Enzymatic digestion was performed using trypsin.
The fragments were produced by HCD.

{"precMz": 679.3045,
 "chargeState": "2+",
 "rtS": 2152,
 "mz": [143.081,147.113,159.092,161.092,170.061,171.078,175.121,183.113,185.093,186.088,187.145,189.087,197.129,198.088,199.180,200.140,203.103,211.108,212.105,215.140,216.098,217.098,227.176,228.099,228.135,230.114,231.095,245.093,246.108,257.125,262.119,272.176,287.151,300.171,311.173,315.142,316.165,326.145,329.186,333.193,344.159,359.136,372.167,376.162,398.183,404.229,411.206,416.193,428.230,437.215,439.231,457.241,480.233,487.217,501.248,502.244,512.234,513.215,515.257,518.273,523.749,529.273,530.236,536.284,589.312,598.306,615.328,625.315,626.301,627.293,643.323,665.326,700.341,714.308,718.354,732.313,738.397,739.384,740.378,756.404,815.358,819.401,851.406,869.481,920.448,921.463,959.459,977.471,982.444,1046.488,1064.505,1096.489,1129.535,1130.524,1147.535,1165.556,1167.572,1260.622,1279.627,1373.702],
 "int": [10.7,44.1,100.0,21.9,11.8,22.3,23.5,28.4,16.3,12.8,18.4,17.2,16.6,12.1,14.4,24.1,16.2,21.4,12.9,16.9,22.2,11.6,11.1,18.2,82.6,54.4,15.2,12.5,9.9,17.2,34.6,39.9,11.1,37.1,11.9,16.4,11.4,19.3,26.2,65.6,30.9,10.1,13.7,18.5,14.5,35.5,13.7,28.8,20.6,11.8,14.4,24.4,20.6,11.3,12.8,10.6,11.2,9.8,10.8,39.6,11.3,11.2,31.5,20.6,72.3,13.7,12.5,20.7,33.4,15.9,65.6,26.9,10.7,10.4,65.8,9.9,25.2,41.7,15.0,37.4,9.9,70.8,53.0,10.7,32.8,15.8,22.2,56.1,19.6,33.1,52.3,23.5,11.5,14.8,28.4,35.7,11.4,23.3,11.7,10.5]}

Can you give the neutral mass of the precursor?
Result 1356.594 Da; calc: (m/z − 1.00728) × 2.

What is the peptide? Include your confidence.
FNNMWEVFDR
Reliability: high

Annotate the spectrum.
y_1 +R 175.121 | y_3 +FD 437.215 | y_4 +V 536.284 | y_5 +E 665.326 | y_6 +W 851.406 | y_7 +M 982.444 | y_8 +N 1096.489 | b_2 +FN 262.119 | b_3 +N 376.162 | y_4-H2O 518.273 | b_2-NH3 245.093 | b_3-NH3 359.136 | immonium W 159.092
Likely also present: INTQWLLTSGTTEANAWK (3+), giving y_1 147.113 | b_2 228.135 | y_2 333.193 | y_3 404.229 | b_4 457.241 | y_5 589.312 | b_5 643.323 | y_6 718.354 | b_6 756.404 | y_7 819.401 | y_8 920.448 | y_9 977.471 | y_10 1064.505 | y_11 1165.556